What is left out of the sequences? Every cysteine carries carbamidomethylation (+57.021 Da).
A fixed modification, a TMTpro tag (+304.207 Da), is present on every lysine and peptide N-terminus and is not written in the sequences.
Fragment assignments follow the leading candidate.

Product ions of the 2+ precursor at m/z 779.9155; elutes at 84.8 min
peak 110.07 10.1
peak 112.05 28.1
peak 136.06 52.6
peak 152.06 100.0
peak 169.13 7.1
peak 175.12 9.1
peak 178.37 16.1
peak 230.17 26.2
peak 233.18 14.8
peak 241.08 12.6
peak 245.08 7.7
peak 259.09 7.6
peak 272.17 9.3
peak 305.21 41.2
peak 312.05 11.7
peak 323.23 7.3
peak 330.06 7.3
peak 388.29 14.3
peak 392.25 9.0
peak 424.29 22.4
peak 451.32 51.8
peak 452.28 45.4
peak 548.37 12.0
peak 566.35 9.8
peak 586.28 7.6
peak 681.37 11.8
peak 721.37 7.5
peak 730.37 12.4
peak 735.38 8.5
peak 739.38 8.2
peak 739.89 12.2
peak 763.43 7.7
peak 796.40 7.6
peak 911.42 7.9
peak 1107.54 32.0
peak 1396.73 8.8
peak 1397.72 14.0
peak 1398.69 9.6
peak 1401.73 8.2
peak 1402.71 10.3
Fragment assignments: 451.32 -> y1; 566.35 -> y2; 681.37 -> y3; 796.40 -> y4; 911.42 -> y5; 1107.54 -> y7; 452.28 -> b1; 763.43 -> b4; 424.29 -> a1; 305.21 -> whole tag
Candidate sequences: {"FPVDDDDK": 0.99}
Elemental formula: C57[13C]14H109N11[15N]4O23; Intensity explained: 34%; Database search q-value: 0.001; Measured neutral mass: 1557.816 Da; Specificity: one end was not made by the enzyme; Order not fixed by the main ion series: P2-V3

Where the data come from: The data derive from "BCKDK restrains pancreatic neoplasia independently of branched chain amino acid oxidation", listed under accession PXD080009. Species of origin: Mus musculus. Pancreas ground under liquid nitrogen, lysed with SDC, S-trap tryptic digestion, TMTpro 16-plex labelling, Fe-NTA phosphopeptide enrichment, nanoLC Orbitrap Fusion Lumos with FAIMS, DDA hrMS2. Conditions of this sample: material: pancreas tissue; extract: phosphopeptide enrichment (Fe-NTA). Digestion protease: trypsin. Fragmentation by HCD; spectra measured on Orbitrap Fusion Lumos.